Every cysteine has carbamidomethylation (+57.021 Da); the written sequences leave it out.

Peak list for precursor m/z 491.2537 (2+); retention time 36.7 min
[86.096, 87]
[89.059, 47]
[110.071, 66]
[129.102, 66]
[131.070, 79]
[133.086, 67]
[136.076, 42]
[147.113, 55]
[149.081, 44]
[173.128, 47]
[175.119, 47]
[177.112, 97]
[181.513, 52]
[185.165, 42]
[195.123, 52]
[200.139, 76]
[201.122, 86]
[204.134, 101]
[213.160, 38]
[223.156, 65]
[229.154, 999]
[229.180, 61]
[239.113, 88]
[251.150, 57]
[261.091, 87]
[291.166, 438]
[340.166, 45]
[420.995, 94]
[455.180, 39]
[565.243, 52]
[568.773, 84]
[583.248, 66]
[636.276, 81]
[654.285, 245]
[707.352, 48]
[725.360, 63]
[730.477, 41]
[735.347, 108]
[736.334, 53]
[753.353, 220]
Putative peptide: THTQDAVPL (98%)
Mods: none | Elemental formula: C42H68N12O15 | Calculated mass: 980.4927 Da | Source protein: Fumarate hydratase, mitochondrial (FH, P07954) | Position in protein: 234-242 | Protein's organism: Homo sapiens | Specificity: one end was not made by the enzyme
Annotated peaks:
y2	229.15
b6	654.29
b7	753.35
b7-H2O	735.35
b2	239.11
Imm-L/I	86.10
b6-H2O	636.28
b5	583.25
Imm-H	110.07
a7	725.36
b7-NH3	736.33
b5-H2O	565.24
b3	340.17

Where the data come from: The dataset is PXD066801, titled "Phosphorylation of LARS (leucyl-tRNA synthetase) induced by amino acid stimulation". Sample organism: Homo sapiens. Recorded for this sample: strain: HEK293T; material: cells; genotype: overexpression of FLAG-tagged LARS; extract: anti-FLAG affinity purification, in-gel digest of LARS band. Protease for the digest: trypsin. The mass spectrometer used for acquisition was Orbitrap Eclipse.